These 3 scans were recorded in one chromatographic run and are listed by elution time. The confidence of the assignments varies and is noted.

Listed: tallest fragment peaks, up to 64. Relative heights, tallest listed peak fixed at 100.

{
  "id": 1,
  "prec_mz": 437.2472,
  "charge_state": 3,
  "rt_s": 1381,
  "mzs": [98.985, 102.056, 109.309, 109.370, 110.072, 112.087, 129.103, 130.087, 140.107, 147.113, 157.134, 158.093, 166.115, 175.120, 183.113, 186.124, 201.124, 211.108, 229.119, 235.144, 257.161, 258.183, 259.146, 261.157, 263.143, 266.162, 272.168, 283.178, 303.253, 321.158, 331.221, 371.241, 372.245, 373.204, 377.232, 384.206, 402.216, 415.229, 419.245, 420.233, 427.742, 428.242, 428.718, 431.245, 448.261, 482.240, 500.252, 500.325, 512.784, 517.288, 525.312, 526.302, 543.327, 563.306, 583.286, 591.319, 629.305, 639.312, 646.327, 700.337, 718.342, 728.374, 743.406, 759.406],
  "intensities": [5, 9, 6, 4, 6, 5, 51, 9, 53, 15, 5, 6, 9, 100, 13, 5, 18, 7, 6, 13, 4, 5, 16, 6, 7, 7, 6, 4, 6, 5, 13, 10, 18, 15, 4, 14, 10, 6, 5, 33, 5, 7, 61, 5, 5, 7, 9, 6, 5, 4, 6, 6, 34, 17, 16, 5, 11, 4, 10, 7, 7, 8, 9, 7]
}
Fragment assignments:
mz,ion
147.113,y1
261.157,y2
543.327,y5
272.168,y5++
448.261,y8++
512.784,y9++
563.306,y10++
639.312,b5
384.206,b6++
129.103,y1-H2O
130.087,y1-NH3
371.241,y3-H2O
526.302,y5-NH3
157.134,a1
258.183,a2
431.245,p-H2O+++
102.056,immonium E
110.072,immonium H
ID: K[Propionyl]TESHKPGKNK [fair, 80%]

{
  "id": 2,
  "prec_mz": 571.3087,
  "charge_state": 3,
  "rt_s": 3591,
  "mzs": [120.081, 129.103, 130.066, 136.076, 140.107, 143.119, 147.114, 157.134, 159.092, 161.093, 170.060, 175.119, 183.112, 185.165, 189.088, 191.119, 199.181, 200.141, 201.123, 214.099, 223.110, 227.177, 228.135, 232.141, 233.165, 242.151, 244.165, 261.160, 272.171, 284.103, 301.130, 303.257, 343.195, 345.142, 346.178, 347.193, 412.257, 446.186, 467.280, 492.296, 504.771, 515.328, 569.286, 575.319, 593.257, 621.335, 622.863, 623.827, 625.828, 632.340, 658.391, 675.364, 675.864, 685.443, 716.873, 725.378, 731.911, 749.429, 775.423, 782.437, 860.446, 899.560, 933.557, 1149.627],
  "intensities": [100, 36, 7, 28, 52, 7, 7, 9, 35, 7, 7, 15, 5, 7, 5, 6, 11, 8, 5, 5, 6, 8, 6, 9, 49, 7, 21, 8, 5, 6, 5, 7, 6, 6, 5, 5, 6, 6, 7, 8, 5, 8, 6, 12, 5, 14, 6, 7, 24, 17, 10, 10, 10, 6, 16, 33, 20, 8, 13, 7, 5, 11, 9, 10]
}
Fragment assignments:
mz,ion
175.119,y1
232.141,y2
492.296,y4
621.335,y5
749.429,y6
933.557,y7
467.280,y7++
1149.627,y9
575.319,y9++
632.340,y10++
725.378,y11++
261.160,b2
623.827,y10-NH3++
716.873,y11-NH3++
233.165,a2
301.130,internal WN
120.081,immonium F
159.092,immonium W
ID: FIWNSEK[Propionyl]KEFLGR via the M+2 peak [good, 85%]
Protein: Sodium/potassium-transporting ATPase subunit beta-1 (ATP1B1, P05026)
Position in protein: 15-27
Species: Homo sapiens
Residues whose order the peaks leave open: F1-I2, S5-E6, F10-L11

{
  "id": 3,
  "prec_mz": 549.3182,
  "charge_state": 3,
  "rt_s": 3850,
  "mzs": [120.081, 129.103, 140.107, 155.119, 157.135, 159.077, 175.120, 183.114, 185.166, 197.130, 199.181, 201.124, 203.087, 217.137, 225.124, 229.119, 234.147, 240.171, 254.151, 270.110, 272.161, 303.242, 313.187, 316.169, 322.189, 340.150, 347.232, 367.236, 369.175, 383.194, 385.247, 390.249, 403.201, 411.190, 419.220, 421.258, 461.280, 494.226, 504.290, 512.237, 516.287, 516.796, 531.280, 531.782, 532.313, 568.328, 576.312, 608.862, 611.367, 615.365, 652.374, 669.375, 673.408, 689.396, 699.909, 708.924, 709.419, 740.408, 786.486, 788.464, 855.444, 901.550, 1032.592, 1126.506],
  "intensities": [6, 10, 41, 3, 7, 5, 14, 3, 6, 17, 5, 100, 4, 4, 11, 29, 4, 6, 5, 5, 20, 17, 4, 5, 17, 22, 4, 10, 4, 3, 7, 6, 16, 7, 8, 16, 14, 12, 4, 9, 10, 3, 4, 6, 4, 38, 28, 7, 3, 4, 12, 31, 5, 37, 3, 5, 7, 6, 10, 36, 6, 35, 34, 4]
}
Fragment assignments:
mz,ion
175.120,y1
390.249,y3
461.280,y4
576.312,y5
689.396,y6
788.464,y7
901.550,y8
1032.592,y9
516.796,y9++
608.862,y10++
652.374,y11++
708.924,y12++
229.119,b2
699.909,y12-H2O++
201.124,a2
159.077,internal AS
254.151,internal SK[Propionyl]-H2O
272.161,internal SK[Propionyl]
316.169,internal K[Propionyl]M
367.236,internal LSK[Propionyl]-H2O
385.247,internal LSK[Propionyl]
403.201,internal SK[Propionyl]M
516.287,internal LSK[Propionyl]M
ID: DLLSK[Propionyl]MLVIDASKR via the M+1 peak [good, 90%]
Protein: Mitogen-activated protein kinase 8 (MAPK8, P45983)
Position in protein: 296-309
Species: Homo sapiens
Residues whose order the peaks leave open: D1-L2, S12-K13

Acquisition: Origin (species): Homo sapiens. The proteins were cleaved with trypsin. Peptides were fragmented with HCD and the spectra were recorded on Q Exactive HF.